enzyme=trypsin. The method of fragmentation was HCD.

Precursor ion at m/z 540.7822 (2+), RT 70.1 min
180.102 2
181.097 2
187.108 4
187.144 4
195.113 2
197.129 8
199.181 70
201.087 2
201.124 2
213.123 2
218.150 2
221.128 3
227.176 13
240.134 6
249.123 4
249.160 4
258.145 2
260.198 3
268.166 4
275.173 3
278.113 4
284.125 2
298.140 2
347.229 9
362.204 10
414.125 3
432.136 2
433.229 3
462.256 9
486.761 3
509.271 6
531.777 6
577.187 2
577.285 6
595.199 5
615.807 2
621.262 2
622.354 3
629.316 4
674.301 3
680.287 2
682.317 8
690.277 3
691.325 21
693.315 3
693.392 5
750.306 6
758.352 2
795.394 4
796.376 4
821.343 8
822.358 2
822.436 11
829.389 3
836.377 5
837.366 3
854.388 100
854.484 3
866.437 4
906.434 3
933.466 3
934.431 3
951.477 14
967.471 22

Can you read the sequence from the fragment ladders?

Given a precursor m/z of 540.7822 and a charge of 2+, the neutral mass equals 1079.550 Da.

From a start of water plus a proton (19.018), the y ions read from the C-terminal end:
y2 260.198: +241.180 = a gap, perhaps K + L/I
y3 347.229: +87.031 = S
y4 462.256: +115.027 = D
y5 577.285: +115.029 = D
y6 691.325: +114.040 = N
y7 854.388: +163.063 = Y
y8 967.471: +113.083 = L/I
Intact peptide (MH+) less the final y ion: 113.09 = L/I

These steps get as far as LLYNDDS(241.180 Da), leaving the gaps open. Any L could be I.

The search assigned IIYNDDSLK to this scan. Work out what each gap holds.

LK accounts for the 241.180 gap (calc. 241.179).
The whole peptide comes to 1079.550 Da, against 1079.550 measured.

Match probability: 0.99
What each peak is:
- 854.388: y7
- 199.181: a2
- 967.471: y8
- 691.325: y6
- 227.176: b2
- 462.256: y4
- 347.229: y3
- 577.285: y5
- 531.777: p-H2O++
- 836.377: y7-H2O
- 278.113: YN internal
- 837.366: y7-NH3
- 260.198: y2
- 674.301: y6-NH3
- 432.136: NDDS internal
- 201.124: SL internal